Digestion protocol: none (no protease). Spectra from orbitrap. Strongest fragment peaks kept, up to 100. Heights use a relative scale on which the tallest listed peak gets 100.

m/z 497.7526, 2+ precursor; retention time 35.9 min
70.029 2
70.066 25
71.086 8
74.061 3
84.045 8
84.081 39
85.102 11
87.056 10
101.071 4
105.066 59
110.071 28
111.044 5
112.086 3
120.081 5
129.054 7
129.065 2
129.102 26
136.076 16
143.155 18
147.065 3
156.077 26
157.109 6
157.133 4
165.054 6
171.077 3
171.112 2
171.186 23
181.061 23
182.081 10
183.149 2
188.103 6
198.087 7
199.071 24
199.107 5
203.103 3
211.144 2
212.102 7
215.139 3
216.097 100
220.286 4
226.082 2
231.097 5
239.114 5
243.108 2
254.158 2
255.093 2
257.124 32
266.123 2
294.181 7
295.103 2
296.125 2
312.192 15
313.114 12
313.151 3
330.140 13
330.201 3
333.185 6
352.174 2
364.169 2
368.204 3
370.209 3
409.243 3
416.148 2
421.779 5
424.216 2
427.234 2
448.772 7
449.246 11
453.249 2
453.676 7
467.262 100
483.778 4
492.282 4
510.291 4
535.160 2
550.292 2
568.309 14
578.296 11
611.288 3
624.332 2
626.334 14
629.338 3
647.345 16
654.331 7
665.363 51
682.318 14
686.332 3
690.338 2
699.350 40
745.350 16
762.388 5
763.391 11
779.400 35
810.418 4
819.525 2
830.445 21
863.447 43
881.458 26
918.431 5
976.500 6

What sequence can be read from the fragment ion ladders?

Precursor m/z 497.7526 at 2+ works out to 993.491 Da neutral mass.

y ladder (C-terminus first), start = water + proton (19.018):
y1 156.077: +137.059 = H
y2 257.124: +101.047 = T
y3 370.209: +113.085 = L/I
y4 467.262: +97.053 = P
y5 568.309: +101.047 = T
y6 665.363: +97.054 = P
y7 779.400: +114.037 = N
From the final y ion to the full peptide (MH+): 215.10 = possibly N + T, or Q + S

Take a proton (1.007) as the start and read the b series from the N-terminus:
b2 216.097: +215.090 = possibly N + T, or Q + S
b3 330.140: +114.043 = N

So far the sequence reads (215.090 Da)NPTPLTH, with masses in place of the unread parts. Mass does not tell L from I, so L stands for either.

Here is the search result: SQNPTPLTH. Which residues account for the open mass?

Gap 215.090 -> SQ (215.091)
Peptide mass: 993.488 Da (calculated).

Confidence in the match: confident
Identified fragments: 156.077 -> y1, 257.124 -> y2, 370.209 -> y3, 467.262 -> y4, 568.309 -> y5, 665.363 -> y6, 333.185 -> y6 2+, 779.400 -> y7, 216.097 -> b2, 330.140 -> b3, 239.114 -> y2-H2O, 449.246 -> y4-H2O, 550.292 -> y5-H2O, 647.345 -> y6-H2O, 198.087 -> b2-H2O, 199.071 -> b2-NH3, 313.114 -> b3-NH3, 188.103 -> a2, 171.112 -> int. PT-CO, 183.149 -> int. PL-CO, 199.107 -> int. PT, 211.144 -> int. PL, 212.102 -> int. NP, 215.139 -> int. LT, 243.108 -> int. QN, 294.181 -> int. TPL-H2O, 312.192 -> int. TPL, 313.151 -> int. NPT, 409.243 -> int. PTPL, 510.291 -> int. PTPLT, 70.066 -> immonium P, 74.061 -> immonium T, 84.045 -> immonium Q-NH3, 87.056 -> immonium N, 101.071 -> immonium Q, 110.071 -> immonium H